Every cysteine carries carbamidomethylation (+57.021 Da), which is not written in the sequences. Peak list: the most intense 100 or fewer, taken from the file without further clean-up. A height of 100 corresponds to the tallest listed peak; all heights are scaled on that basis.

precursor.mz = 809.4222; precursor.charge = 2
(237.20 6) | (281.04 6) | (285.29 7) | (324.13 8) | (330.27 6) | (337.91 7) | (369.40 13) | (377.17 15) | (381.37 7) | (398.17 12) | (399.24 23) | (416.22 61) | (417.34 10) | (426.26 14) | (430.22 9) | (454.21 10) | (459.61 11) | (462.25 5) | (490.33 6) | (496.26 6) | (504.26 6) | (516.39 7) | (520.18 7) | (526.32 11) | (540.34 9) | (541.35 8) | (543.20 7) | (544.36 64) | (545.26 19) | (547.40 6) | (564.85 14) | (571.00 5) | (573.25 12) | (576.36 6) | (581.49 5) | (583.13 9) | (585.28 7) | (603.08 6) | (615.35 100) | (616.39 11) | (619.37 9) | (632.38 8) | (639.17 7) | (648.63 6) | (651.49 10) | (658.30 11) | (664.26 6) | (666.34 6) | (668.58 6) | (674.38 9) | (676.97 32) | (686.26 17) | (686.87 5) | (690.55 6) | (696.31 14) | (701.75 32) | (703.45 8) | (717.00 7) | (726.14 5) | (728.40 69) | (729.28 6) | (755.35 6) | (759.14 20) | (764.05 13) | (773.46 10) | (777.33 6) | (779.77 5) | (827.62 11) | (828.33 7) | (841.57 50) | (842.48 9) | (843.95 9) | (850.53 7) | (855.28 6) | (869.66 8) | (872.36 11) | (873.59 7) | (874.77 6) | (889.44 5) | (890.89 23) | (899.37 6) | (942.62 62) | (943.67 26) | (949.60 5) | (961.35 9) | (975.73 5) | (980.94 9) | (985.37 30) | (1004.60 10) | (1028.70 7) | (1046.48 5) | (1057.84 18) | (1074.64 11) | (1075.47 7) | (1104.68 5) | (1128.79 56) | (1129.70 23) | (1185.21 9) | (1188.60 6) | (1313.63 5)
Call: TDCIWTILAKPGSR 99%
Modified residues: only the fixed ones
Precursor mass error: -2.9 ppm
Intensity explained: 55%
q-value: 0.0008
Matched peaks: y(4) 416.22 | y(5) 544.36 | y(6) 615.35 | y(7) 728.40 | y(8) 841.57 | y(9) 942.62 | y(10) 1128.79 | y(10)^2 564.85 | y(12)^2 701.75 | y(13)^2 759.14 | b(3) 377.17 | b(4) 490.33 | b(6) 777.33 | b(9) 1074.64 | y(4)-H2O 398.17 | y(4)-NH3 399.24 | y(5)-H2O 526.32 | b(5)-H2O 658.30 | b(7)-H2O 872.36 | a(4) 462.25 | y(4) iso1 417.34 | y(5) iso1 545.26 | y(6) iso1 616.39 | y(7) iso1 729.28 | y(8) iso1 842.48 | y(9) iso1 943.67 | b(9) iso1 1075.47 | y(10) iso1 1129.70

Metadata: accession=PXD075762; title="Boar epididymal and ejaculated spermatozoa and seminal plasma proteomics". The sample was obtained from Sus scrofa domesticus. Experimental condition: strain: Pietrain; material: ejaculated spermatozoa; health: mature fertile; fraction: gel band 17; extract: SDS extraction, SDS-PAGE in-gel tryptic digest. The digesting enzyme was trypsin. Spectra from LTQ Orbitrap Velos, fragmentation method CID. Fragment m/z values are accurate only to about 0.5.